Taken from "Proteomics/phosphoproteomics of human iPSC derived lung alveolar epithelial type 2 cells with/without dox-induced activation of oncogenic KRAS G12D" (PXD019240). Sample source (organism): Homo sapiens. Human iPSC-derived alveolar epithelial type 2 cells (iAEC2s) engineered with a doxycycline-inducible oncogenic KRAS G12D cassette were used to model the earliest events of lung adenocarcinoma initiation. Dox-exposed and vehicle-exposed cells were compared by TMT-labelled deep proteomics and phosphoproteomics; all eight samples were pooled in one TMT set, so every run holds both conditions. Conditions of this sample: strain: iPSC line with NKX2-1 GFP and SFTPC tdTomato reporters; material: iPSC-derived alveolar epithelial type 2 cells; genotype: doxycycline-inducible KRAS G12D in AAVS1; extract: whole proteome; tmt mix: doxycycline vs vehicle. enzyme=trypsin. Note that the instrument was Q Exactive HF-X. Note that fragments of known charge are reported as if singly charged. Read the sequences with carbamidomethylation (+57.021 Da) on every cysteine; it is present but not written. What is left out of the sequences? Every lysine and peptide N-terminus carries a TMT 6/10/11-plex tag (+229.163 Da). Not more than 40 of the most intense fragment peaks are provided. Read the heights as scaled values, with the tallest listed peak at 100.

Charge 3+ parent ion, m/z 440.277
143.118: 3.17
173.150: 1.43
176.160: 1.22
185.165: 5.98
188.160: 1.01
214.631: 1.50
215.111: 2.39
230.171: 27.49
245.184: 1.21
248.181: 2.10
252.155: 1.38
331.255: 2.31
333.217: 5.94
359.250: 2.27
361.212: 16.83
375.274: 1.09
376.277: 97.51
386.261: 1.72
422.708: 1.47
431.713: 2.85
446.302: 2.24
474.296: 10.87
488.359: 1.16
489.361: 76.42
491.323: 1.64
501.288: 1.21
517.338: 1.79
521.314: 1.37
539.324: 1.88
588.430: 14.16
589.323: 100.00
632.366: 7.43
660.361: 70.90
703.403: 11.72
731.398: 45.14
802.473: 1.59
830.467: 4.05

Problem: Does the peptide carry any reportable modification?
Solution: No.

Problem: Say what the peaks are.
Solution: 376.277 = y1 | 489.361 = y2 | 245.184 = y2²⁺ | 588.430 = y3 | 361.212 = b1 | 474.296 = b2 | 589.323 = b3 | 660.361 = b4 | 731.398 = b5 | 830.467 = b6 | 359.250 = y1-NH3 | 333.217 = a1 | 446.302 = a2 | 632.366 = a4 | 703.403 = a5 | 802.473 = a6 | 230.171 = cleaved tag

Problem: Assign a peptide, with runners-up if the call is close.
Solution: MLDAAVIK
Assignment confidence: very high

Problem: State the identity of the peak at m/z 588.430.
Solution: Assignment for m/z 588.430: y3, i.e. the last 3 residues (VIK), charge 1+.